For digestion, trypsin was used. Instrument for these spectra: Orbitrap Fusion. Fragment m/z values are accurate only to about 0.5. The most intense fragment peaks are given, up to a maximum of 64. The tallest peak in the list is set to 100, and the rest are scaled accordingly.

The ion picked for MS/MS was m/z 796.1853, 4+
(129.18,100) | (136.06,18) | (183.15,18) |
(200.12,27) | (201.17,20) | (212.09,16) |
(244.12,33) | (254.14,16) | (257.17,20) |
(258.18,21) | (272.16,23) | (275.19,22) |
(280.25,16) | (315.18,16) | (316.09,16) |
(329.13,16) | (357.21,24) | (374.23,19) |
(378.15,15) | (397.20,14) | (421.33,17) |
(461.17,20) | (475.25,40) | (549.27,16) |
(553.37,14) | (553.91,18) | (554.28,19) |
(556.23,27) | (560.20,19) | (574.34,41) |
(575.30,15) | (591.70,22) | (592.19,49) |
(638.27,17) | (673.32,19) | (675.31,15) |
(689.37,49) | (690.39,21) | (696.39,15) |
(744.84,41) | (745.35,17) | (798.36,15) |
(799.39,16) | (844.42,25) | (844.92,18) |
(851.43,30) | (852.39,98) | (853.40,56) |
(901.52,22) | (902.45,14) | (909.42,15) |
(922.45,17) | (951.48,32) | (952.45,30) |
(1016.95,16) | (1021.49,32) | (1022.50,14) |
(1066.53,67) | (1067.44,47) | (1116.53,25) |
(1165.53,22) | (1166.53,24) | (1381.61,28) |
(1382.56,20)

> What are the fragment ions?
136.06 → imm Y
183.15 → b2-NH3
200.12 → b2
257.17 → y2-H2O
275.19 → y2
315.18 → b3
357.21 → y3-NH3
374.23 → y3
475.25 → y4
553.37 → b11^2+
556.23 → b6
574.34 → y5
575.30 → y5 13C
673.32 → b19^3+
689.37 → y6
690.39 → y6 13C
798.36 → b8
852.39 → y7
853.40 → y7 13C
901.52 → y16^2+ or b17^2+
951.48 → y8
1066.53 → y9
1067.44 → y9 13C
1116.53 → b21^2+
1165.53 → y10
1381.61 → y12
1382.56 → y12 13C

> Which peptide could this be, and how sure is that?
AKDGALLEGIHFKPPLISEVDVYDVTVQK, 99%

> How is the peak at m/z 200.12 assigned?
The signal at m/z 200.12 corresponds to b2, namely the first 2 residues (AK), charge 1+.